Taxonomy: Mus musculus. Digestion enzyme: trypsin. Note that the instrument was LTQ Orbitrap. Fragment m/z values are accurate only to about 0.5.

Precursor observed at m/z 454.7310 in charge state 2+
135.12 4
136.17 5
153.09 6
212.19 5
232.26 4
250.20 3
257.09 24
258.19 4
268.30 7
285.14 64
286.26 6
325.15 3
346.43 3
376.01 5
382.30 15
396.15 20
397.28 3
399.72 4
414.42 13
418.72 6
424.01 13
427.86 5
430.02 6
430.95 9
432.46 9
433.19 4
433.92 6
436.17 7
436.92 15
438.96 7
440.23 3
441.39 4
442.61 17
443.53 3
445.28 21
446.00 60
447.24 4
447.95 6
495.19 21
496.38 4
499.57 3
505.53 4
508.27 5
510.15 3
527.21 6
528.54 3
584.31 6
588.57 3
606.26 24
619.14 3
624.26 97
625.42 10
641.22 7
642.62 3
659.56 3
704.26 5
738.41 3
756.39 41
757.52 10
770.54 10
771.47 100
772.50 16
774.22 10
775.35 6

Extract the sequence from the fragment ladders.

The precursor has m/z 454.7310 and charge 2+, which gives a neutral mass of 907.447 Da.

From a start of water plus a proton (19.018), the y ions read from the C-terminal end:
y 153.09: +134.07 = an open gap
y 268.30: +115.21 = D
y 325.15: +56.85 = G
y 382.30: +57.15 = G
y 495.19: +112.89 = L/I
y 624.26: +129.07 = E
y 771.47: +147.21 = F
Remainder from the last y ion to MH+: 136.98 = H

Starting from a proton (1.007), the b series reads from the N-terminus:
b2 285.14: +284.13 = a gap that may be F + H, or H + M(+15.99), or K/Q + R (this step gives no order)
b3 414.42: +129.28 = E
b4 527.21: +112.79 = L/I
b5 584.31: +57.10 = G
b6 641.22: +56.91 = G
b7 756.39: +115.17 = D
MH+ minus water minus the last b ion: 134.05 = an open gap

So far the sequence reads HFELGGD{134.07}, with masses in place of the unread parts. L stands for leucine or isoleucine, which have the same mass.

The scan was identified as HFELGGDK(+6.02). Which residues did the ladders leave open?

K(+6.02) weighs 134.115, for the gap of 134.07.
Peptide mass: 907.450 Da (calculated).

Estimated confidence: 99%
Explained peaks: y7 at 771.47, y6 at 624.26, b2 at 285.14, parent-H2O 2+ at 446.00, b7 at 756.39, a2 at 257.09, y6-H2O at 606.26, y5 at 495.19, b3-H2O at 396.15, y7 isotope at 772.50, y4 at 382.30, b3 at 414.42, b7 isotope at 757.52, y6 isotope at 625.42, b6 at 641.22, y2 at 268.30, y1 at 153.09, b5 at 584.31, b4 at 527.21, y1-NH3 at 136.17, y1-H2O at 135.12, y5 isotope at 496.38, b3-H2O isotope at 397.28, y2-H2O at 250.20, b7-H2O at 738.41, y3 at 325.15